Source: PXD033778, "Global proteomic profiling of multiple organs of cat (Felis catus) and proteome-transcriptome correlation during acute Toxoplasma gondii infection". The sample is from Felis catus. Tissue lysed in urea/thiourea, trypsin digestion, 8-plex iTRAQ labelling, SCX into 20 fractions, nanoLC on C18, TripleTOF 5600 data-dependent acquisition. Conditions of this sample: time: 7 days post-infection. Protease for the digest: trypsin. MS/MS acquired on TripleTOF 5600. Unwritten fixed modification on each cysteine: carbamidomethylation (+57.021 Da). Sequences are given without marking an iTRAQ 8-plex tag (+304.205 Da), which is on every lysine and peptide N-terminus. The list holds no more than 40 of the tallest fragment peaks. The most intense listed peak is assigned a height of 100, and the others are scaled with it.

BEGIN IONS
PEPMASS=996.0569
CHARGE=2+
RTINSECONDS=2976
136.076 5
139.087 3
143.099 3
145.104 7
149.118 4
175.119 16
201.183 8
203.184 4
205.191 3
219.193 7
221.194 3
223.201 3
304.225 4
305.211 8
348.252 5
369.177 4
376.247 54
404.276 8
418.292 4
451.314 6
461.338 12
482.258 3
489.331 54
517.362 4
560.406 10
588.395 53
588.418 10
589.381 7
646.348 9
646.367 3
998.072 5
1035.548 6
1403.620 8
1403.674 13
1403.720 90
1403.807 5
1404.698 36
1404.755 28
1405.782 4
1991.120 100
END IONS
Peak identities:
175.119 → y1
646.348 → y6
1035.548 → y9
1403.720 → y13
376.247 → b1
489.331 → b2
588.395 → b3
348.252 → a1
461.338 → a2
560.406 → a3
369.177 → internal PAAE
482.258 → internal PAAEL
305.211 → cleaved tag
Candidate: ALVPAAELFESGVIDR - good
Theoretical neutral mass: 1990.1042 Da; Mass error: -2.5 ppm; Share of listed intensity explained: 52%; From protein: Plectin (PYGM, A0ABI7VTX6); Position in protein: 3365-3380; Order not shown by the fragments: P4-E7, L8-E10, S11-D15